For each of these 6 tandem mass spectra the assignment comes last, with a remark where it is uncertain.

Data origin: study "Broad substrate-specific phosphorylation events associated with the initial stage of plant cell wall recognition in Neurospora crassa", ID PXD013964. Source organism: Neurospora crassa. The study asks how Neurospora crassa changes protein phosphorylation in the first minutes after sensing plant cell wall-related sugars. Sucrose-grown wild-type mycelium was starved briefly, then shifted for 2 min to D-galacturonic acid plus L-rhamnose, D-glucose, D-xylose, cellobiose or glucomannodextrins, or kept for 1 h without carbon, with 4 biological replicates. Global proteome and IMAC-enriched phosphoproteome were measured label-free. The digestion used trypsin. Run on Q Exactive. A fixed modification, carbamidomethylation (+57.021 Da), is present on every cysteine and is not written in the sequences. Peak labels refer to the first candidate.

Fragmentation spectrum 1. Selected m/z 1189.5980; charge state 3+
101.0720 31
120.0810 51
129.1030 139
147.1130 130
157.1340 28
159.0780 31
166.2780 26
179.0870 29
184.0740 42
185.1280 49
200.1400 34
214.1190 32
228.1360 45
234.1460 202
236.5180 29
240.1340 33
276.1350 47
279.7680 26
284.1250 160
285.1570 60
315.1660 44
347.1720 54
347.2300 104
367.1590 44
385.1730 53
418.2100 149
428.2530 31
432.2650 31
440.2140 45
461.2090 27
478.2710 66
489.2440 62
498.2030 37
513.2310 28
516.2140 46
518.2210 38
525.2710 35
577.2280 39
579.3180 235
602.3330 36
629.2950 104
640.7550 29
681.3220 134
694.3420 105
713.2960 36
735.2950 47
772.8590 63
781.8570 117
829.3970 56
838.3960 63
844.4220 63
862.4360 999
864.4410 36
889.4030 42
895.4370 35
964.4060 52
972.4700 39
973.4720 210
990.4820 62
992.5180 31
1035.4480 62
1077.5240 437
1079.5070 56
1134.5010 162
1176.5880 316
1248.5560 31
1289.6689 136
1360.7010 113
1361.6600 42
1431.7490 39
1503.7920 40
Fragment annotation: y1 +K = 147.1130 | y2 +S = 234.1460 | y3 +L = 347.2300 | y4 +M = 478.2710 | y5 +T = 579.3180 | y6 +D = 694.3420 | y8 +PA = 862.4360 | y9 +Q = 990.4820 | y10 +S = 1077.5240 | y11 +V = 1176.5880 | y12 +I = 1289.6689 | y13 +A = 1360.7010 | y14 +A = 1431.7490 | b5 = 577.2280 | b7 +SA = 735.2950 | b9 +QT = 964.4060 | b10 +A = 1035.4480 | b10^2 = 518.2210 | b11 +V = 1134.5010 | b12 +N = 1248.5560 | b13 +L = 1361.6600 | b13^2 = 681.3220 | b16^2 +GSG = 781.8570 | b17^2 +L = 838.3960 | y1-18 = 129.1030 | y8-18 = 844.4220 | y9-18 = 972.4700 | y9-17 = 973.4720 | b16-18^2 = 772.8590 | b17-18^2 = 829.3970 | a3 = 347.1720 | internal IA-28 = 157.1340 | internal SA = 159.0780 | internal IA = 185.1280 | internal NL-28 = 200.1400 | internal VN = 214.1190 | internal NL = 228.1360 | internal AGF = 276.1350 | internal PAD = 284.1250 | internal AVN = 285.1570 | internal VSQ = 315.1660 | internal PADT = 385.1730 | internal IVSQ = 428.2530 | internal DTML = 461.2090 | internal PADTM = 516.2140 | internal PADTML = 629.2950 | imm Q = 101.0720 | imm F = 120.0810
Candidate: KDMSDSAQTAVNLGSGLIAGFAAAIVSQPADTMLSK with an M+1 precursor (99%)

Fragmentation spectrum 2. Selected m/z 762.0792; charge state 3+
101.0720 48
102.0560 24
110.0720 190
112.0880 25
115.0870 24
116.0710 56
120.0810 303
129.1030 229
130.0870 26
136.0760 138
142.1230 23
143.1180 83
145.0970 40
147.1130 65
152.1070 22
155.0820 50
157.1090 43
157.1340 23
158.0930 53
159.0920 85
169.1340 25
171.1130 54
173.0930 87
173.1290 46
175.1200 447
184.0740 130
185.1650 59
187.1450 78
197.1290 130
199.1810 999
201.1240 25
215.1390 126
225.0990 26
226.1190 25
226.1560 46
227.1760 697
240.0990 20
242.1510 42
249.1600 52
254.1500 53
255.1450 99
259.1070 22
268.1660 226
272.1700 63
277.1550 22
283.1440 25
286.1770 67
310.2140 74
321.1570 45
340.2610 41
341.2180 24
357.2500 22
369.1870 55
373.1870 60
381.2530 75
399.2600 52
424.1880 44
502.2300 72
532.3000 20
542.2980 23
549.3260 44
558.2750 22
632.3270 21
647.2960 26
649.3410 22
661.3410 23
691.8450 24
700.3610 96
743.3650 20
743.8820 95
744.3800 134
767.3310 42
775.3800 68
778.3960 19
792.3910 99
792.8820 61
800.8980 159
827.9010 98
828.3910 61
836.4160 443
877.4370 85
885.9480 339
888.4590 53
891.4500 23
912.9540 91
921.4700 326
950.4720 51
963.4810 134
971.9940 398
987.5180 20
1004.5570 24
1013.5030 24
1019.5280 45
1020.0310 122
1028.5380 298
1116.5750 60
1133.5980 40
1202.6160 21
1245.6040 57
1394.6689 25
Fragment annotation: y1 +R = 175.1200 | y4 +AFR = 549.3260 | y8 = 1004.5570 | y11^2 +HEE = 700.3610 | y12^2 +S = 743.8820 | y13^2 +N = 800.8980 | y14^2 +A = 836.4160 | y15^2 +V = 885.9480 | y16^2 +A = 921.4700 | y17^2 +T = 971.9940 | y18^2 +L = 1028.5380 | b2 +LL = 227.1760 | b3 +L = 340.2610 | y1-18 = 157.1090 | y1-17 = 158.0930 | y4-17 = 532.3000 | y5-17 = 661.3410 | y6-17 = 775.3800 | y9-17 = 1116.5750 | y11-17^2 = 691.8450 | y13-17^2 = 792.3910 | y14-17^2 = 827.9010 | y15-17^2 = 877.4370 | y16-17^2 = 912.9540 | y17-17^2 = 963.4810 | y18-18^2 = 1019.5280 | y18-17^2 = 1020.0310 | a2 = 199.1810 | internal AV-28 = 143.1180 | internal TA-28 = 145.0970 | internal TA-18 = 155.0820 | internal AV = 171.1130 | internal TA = 173.0930 | internal LT-28 = 187.1450 | internal LT-18 = 197.1290 | internal LT = 215.1390 | internal SH = 225.0990 | internal AVA = 242.1510 | internal LTA-18 = 268.1660 | internal LTA = 286.1770 | internal LLTA = 399.2600 | imm E = 102.0560 | imm H = 110.0720 | imm R-17 = 112.0880 | imm F = 120.0810 | y12^2 13C = 744.3800
Candidate: LLLTAVANSHEEVINEAFRR with an M+2 precursor (99%)

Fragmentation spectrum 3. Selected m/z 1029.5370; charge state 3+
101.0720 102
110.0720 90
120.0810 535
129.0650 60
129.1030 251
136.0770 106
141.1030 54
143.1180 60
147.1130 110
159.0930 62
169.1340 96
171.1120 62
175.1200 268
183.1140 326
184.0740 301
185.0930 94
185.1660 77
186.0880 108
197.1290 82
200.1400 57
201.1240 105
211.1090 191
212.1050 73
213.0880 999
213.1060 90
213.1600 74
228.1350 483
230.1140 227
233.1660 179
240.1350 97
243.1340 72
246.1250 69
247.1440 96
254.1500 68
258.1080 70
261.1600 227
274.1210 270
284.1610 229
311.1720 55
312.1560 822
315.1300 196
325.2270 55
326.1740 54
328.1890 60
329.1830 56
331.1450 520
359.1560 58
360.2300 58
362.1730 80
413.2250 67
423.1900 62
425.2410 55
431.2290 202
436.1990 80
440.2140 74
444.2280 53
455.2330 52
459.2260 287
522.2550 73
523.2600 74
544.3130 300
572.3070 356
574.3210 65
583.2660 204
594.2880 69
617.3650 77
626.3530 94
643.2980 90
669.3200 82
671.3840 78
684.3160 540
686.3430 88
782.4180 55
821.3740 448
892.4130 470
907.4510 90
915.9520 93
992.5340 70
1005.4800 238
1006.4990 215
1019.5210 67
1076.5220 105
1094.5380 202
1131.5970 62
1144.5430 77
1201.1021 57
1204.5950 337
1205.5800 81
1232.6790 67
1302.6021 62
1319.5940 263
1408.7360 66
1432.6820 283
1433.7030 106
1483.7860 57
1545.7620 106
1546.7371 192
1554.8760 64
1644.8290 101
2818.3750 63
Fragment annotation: y1 +R = 175.1200 | y3 +CT = 436.1990 | y4 +F = 583.2660 | y5 +T = 684.3160 | y6 +H = 821.3740 | y7 +A = 892.4130 | y8 +L = 1005.4800 | y9 +A = 1076.5220 | y10 +Q = 1204.5950 | y11 +D = 1319.5940 | y12 +L = 1432.6820 | y13 +L = 1545.7620 | y14 +V = 1644.8290 | y19^2 = 1094.5380 | b2 +LN = 228.1350 | b4 +PD = 440.2140 | b6 +VF = 686.3430 | y10-17^2 = 594.2880 | y11-17 = 1302.6021 | b2-17 = 211.1090 | b4-17 = 423.1900 | b5-17 = 522.2550 | b6-17 = 669.3200 | b7-17 = 782.4180 | a2 = 200.1400 | internal VTQ-18 = 311.1720 | internal PDV = 312.1560 | internal QEG = 315.1300 | internal VTQ = 329.1830 | internal TQE = 359.1560 | internal VFL = 360.2300 | internal DVF = 362.1730 | internal PDVF = 459.2260 | internal PDVFL = 572.3070 | imm Q = 101.0720 | imm H = 110.0720 | imm F = 120.0810 | b5-17 13C = 523.2600
Candidate: LNPDVFLVTQEGQVLLDQALAHTFCTR with an M+1 precursor (95%)

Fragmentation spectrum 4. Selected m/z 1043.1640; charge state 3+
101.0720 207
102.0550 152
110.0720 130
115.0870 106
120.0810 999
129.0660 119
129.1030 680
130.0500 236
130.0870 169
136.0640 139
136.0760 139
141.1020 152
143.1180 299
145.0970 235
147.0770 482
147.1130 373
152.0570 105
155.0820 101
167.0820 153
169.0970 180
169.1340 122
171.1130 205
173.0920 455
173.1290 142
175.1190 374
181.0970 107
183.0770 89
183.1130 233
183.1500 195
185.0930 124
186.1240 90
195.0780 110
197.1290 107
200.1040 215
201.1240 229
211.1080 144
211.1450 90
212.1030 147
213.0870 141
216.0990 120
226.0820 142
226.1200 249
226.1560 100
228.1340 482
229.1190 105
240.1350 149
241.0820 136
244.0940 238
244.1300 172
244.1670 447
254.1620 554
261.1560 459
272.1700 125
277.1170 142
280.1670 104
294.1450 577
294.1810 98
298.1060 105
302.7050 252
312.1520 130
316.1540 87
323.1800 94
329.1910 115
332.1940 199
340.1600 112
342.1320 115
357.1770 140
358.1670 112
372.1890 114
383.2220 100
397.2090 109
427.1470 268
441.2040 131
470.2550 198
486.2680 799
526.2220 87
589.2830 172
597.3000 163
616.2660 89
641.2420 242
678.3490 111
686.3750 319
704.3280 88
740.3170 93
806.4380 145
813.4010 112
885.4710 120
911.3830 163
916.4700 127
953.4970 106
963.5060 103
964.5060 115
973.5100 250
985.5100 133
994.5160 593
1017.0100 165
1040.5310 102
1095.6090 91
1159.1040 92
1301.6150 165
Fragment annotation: y1 +K = 147.1130 | y2 +N = 261.1560 | y4 +PQ = 486.2680 | y8 = 885.4710 | y10 +PL = 1095.6090 | b2 +RP = 254.1620 | b7 = 911.3830 | y1-18 = 129.1030 | y1-17 = 130.0870 | y2-17 = 244.1300 | y3-17 = 372.1890 | y5-17 = 597.3000 | b3-98 = 323.1800 | b4-98 = 470.2550 | b7-98 = 813.4010 | internal PQN = 340.1600 | internal PALD = 397.2090 | imm Q = 101.0720 | imm E = 102.0550 | imm F = 120.0810
Candidate: RPS[Phospho]FPVM[Oxidation]PALDENSIVT[Phospho]PLTAVQPQNK with an M+2 precursor (65%); RPS[Phospho]FPVM[Oxidation]PALDENS[Phospho]IVTPLTAVQPQNK with an M+2 precursor (20%)

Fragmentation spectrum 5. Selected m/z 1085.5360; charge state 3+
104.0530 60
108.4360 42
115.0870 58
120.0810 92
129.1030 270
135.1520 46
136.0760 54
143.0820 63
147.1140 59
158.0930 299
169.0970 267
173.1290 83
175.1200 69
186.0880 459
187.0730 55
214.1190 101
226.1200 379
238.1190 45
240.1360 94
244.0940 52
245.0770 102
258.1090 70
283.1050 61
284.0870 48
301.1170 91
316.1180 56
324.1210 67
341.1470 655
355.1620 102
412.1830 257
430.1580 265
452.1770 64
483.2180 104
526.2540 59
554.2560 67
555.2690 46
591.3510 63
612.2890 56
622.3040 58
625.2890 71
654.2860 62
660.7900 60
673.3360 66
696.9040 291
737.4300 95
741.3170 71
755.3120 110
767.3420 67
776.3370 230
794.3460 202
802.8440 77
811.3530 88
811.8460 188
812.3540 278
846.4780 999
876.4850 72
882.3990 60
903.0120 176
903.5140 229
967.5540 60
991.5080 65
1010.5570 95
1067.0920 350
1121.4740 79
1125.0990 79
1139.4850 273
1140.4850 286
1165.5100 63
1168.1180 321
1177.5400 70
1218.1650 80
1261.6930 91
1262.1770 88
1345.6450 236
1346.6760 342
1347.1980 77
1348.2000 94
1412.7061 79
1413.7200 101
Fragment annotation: y1 +R = 175.1200 | y7 = 737.4300 | y13^2 = 696.9040 | y16^2 +PTT = 846.4780 | y17^2 +L = 903.0120 | y19^2 +SQ = 1010.5570 | y20^2 +L = 1067.0920 | y22^2 +SD = 1168.1180 | y26^2 = 1347.1980 | y27^2 +M = 1412.7061 | b2 +NA = 186.0880 | b3 +D = 301.1170 | b4 +E = 430.1580 | b3-18 = 283.1050 | b3-17 = 284.0870 | a2 = 158.0930 | imm M = 104.0530 | y17^2 13C = 903.5140
Candidate: NADEMGDSVSDLSQLPTTPTISTRPGPTPLR with an M+1 precursor (90%)

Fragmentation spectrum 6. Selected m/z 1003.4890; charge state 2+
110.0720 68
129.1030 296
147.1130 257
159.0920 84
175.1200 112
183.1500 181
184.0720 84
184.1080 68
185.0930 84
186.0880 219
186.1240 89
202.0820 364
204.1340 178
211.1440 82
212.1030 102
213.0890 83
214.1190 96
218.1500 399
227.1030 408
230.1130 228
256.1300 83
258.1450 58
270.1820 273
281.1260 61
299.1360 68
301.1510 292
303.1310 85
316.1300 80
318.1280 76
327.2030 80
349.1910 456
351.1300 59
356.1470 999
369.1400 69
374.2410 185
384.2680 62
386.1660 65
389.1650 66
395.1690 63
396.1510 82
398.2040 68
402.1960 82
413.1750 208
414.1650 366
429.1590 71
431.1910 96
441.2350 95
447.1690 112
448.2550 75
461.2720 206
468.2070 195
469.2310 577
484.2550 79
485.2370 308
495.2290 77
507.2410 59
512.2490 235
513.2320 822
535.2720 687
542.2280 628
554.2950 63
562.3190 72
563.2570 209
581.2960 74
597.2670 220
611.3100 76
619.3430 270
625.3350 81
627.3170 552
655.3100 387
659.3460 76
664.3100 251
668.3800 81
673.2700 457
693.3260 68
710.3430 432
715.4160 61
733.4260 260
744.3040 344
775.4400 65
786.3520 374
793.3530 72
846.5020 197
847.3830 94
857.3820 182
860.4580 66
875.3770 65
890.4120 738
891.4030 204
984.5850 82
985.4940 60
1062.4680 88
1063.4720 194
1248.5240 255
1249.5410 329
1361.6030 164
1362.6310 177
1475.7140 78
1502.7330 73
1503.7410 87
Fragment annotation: y1 +K = 147.1130 | y4 +CQQ = 563.2570 | y5 +F = 710.3430 | y6 +H = 847.3830 | y8 +TN = 1062.4680 | y10 +AD = 1248.5240 | y11 +I = 1361.6030 | b2 +QT = 230.1130 | b4 +SN = 431.1910 | y1-18 = 129.1030 | y2-17 = 258.1450 | b2-18 = 212.1030 | b2-17 = 213.0890 | b3-18 = 299.1360 | b4-18 = 413.1750 | b4-17 = 414.1650 | b5-18 = 512.2490 | b5-17 = 513.2320 | b6-18 = 625.3350 | internal SNV = 301.1510 | internal NVL = 327.2030 | internal TSNV = 402.1960 | imm H = 110.0720 | y8 13C = 1063.4720
Candidate: QTSNVLIADTNHFCQQK with an M+2 precursor (99%)